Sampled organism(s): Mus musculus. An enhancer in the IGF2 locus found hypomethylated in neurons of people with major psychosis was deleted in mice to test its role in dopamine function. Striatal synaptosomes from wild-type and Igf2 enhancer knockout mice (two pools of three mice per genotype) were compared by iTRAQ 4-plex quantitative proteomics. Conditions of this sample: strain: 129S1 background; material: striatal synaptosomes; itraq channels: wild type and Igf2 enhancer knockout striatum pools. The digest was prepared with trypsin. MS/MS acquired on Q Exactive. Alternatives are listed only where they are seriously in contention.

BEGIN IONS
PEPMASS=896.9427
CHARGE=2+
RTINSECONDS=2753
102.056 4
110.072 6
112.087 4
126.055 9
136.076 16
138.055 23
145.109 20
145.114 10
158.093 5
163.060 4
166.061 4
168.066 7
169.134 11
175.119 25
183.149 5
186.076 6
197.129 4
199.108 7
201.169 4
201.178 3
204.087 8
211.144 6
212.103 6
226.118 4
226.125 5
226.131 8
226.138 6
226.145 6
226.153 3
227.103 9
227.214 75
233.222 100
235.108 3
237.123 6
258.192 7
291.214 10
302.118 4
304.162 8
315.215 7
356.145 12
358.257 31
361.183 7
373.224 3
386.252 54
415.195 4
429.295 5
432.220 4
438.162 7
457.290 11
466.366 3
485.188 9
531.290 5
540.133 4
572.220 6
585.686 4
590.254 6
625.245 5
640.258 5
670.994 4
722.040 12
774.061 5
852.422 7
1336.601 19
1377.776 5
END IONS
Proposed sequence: [iTRAQ4plex]-LGAAPEEESAYVAGER
Confidence: confident
Monoisotopic mass: 1791.8761 Da
Precursor error: -2.9 ppm
Share of listed intensity explained: 39%
Cleavages seen: 10 of 15
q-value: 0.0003
Source protein: NSFL1 cofactor p47 (Nsfl1c, Q9CZ44)
Location: 157-172
Species: Mus musculus
Neutral mass: 1791.871 Da
Order taken from the database: P5-E8, S9-Y11
Labelled peaks: [(102.056, "imm(E)"), (112.087, "imm(R-17)"), (136.076, "imm(Y)"), (145.109, "intact tag"), (158.093, "y_1-17"), (175.119, "y_1"), (258.192, "b_1"), (304.162, "y_2"), (315.215, "b_2"), (356.145, "internal PEE"), (358.257, "a_3"), (361.183, "y_3"), (386.252, "b_3"), (415.195, "y_4-17"), (429.295, "a_4"), (432.220, "y_4"), (457.290, "b_4"), (485.188, "internal PEEE"), (531.290, "y_5"), (572.220, "internal PEEES"), (852.422, "y_8"), (1336.601, "y_12")]